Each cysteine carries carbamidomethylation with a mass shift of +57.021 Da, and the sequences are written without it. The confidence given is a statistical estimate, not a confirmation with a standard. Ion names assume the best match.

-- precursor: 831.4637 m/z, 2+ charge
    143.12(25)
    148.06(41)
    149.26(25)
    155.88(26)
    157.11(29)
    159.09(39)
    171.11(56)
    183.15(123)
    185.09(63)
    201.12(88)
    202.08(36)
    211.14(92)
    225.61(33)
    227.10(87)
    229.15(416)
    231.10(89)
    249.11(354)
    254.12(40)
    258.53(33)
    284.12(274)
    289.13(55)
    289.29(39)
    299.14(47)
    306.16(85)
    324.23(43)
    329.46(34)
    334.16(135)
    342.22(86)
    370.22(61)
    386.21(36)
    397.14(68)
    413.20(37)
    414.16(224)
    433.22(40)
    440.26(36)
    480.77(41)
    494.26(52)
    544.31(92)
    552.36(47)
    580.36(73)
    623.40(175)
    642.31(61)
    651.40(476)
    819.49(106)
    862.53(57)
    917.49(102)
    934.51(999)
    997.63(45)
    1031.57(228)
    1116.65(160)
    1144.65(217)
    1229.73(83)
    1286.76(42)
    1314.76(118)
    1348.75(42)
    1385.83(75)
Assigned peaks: 143.12 [LG-CO internal], 148.06 [y1], 171.11 [LG internal], 183.15 [PL-CO internal], 201.12 [VT internal], 211.14 [PL internal], 231.10 [y2-H2O], 249.11 [y2], 254.12 [b2-NH3], 284.12 [PAD internal], 324.23 [PIL internal], 342.22 [a3], 370.22 [b3], 494.26 [PADPI internal], 552.36 [a5], 580.36 [b5], 623.40 [a6], 651.40 [b6], 819.49 [b8], 917.49 [b9-NH3], 934.51 [b9], 1031.57 [b10], 1116.65 [a11], 1144.65 [b11], 1286.76 [a13], 1314.76 [b13]
Ranking:
  RNVPLAPADPILGVTE (prob. 99%)
Molecular formula: C74H124N20O23; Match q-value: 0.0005; From protein: Aspartate aminotransferase (got-2.1, O01804); Organism: Caenorhabditis elegans; Peptide ends: one end was not made by the enzyme; Residues whose order the peaks leave open: R1-V3, P4-L5, P7-A8, L12-G13

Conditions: This sample is of Caenorhabditis elegans origin. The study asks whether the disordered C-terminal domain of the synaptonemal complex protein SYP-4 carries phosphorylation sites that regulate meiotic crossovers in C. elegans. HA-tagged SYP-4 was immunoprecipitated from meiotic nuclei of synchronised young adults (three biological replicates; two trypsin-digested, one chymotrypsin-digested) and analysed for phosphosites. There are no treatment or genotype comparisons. Meiotic nuclei isolated from young adults; anti-HA immunoprecipitation of SYP-4::HA, SDS-PAGE, in-gel trypsin or chymotrypsin digestion; nanoLC C18 (HSS T3) coupled to Orbitrap Fusion Lumos, positive mode, data-dependent MS/MS; Mascot search with phospho (STY). Conditions of this sample: strain: syp-4::ha(ie29); gfp::cosa-1(meIs8); genotype: HA-tagged SYP-4, GFP-tagged COSA-1; material: meiotic nuclei from germline; time: young adult (48 hours after L1); medium: peptone-enriched nematode growth medium with E. coli OP50; treatment: bait: anti-HA antibody (SYP-4::HA); extract: anti-HA immunoprecipitation, in-gel digestion. Peptides were produced with chymotrypsin as the protease.